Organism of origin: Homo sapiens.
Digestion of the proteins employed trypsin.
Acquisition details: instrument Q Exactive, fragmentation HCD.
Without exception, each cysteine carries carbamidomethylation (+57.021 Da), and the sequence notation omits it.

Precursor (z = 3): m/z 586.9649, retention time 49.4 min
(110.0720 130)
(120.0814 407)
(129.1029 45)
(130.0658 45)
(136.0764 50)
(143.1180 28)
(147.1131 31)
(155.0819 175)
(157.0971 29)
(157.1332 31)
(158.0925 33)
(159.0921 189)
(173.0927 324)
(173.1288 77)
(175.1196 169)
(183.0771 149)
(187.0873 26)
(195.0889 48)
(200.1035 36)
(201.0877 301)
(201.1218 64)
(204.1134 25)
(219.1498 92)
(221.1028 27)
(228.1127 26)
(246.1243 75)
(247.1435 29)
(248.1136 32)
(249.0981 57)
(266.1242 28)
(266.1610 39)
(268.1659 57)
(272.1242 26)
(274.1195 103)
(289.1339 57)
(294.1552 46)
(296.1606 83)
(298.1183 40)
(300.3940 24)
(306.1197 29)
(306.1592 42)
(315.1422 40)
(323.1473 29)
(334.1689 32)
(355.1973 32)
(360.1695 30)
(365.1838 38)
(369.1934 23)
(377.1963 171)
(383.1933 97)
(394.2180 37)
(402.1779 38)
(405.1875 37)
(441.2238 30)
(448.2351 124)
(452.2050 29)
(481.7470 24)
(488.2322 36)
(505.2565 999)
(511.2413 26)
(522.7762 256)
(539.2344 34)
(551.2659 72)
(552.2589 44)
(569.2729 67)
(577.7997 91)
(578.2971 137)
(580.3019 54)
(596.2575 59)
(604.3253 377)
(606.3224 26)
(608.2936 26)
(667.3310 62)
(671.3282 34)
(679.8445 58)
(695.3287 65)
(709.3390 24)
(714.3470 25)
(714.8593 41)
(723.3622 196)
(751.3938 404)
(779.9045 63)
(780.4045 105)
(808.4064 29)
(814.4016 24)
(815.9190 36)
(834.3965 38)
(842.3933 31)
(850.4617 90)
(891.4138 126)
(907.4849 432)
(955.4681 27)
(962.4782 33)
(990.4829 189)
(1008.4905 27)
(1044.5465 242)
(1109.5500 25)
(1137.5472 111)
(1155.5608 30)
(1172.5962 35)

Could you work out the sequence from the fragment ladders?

The neutral mass is 1757.873 Da for the 3+ precursor at m/z 586.9649.

Start at 19.018 (water plus a proton) and follow the y series from the C-terminus:
y1 175.1196: +156.1018 = R
y2 306.1592: +131.0396 = M
y3 377.1963: +71.0371 = A
y4 448.2351: +71.0388 = A
y5 505.2565: +57.0214 = G
y6 604.3253: +99.0688 = V
y7 751.3938: +147.0685 = F
y8 850.4617: +99.0679 = V
y9 907.4849: +57.0232 = G
y10 1044.5465: +137.0616 = H
y11 1172.5962: +128.0497 = Q
Subtract the last y ion from the whole peptide (MH+): 586.28 = an unread stretch

Starting from a proton (1.007), the b series reads from the N-terminus:
b2 201.0877: +200.0804 = a gap, perhaps A + E
b ion 1008.4905: +807.4028 = an unread stretch
b ion 1155.5608: +147.0703 = F

Across the two ladders, b 201.0877 to the complement of y 1172.5962: 386.20 = an unread stretch

Reading, N- to C-terminus: {200.0804}{386.20}QHGVFVGAAMR (unresolved stretches are given as masses).

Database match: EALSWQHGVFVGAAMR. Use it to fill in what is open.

200.0804 Da is EA, whose residues add up to 200.080.
386.20 Da is LSW, whose residues add up to 386.195.
The whole peptide comes to 1757.867 Da, against 1757.873 measured.

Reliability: 99%
Fragment ions:
m/z 175.1196: y1+
m/z 306.1592: y2+
m/z 377.1963: y3+
m/z 448.2351: y4+
m/z 505.2565: y5+
m/z 604.3253: y6+
m/z 751.3938: y7+
m/z 850.4617: y8+
m/z 907.4849: y9+
m/z 1044.5465: y10+
m/z 522.7762: y10++
m/z 1172.5962: y11+
m/z 679.8445: y12++
m/z 723.3622: y13++
m/z 779.9045: y14++
m/z 201.0877: b2+
m/z 1008.4905: b9+
m/z 1155.5608: b10+
m/z 158.0925: y1-NH3+
m/z 289.1339: y2-NH3+
m/z 360.1695: y3-NH3+
m/z 488.2322: y5-NH3+
m/z 294.1552: y6-NH3++
m/z 578.2971: y11-NH3++
m/z 671.3282: y12-NH3++
m/z 183.0771: b2-H2O+
m/z 296.1606: b3-H2O+
m/z 383.1933: b4-H2O+
m/z 569.2729: b5-H2O+
m/z 834.3965: b7-H2O+
m/z 891.4138: b8-H2O+
m/z 990.4829: b9-H2O+
m/z 1137.5472: b10-H2O+
m/z 173.0927: a2+
m/z 129.1029: int. GV-CO
m/z 157.0971: int. GV
m/z 173.1288: int. LS-CO
m/z 195.0889: int. HG
m/z 200.1035: int. GAA
m/z 201.1218: int. LS
m/z 219.1498: int. VF-CO
m/z 246.1243: int. SW-CO
m/z 247.1435: int. VF
m/z 266.1242: int. QH
m/z 274.1195: int. SW
m/z 323.1473: int. QHG
m/z 402.1779: int. SWQ
m/z 441.2238: int. HGVF
m/z 452.2050: int. WQH
m/z 539.2344: int. SWQH
m/z 110.0720: imm H
m/z 120.0814: imm F
m/z 159.0921: imm W
m/z 780.4045: y14++ M+1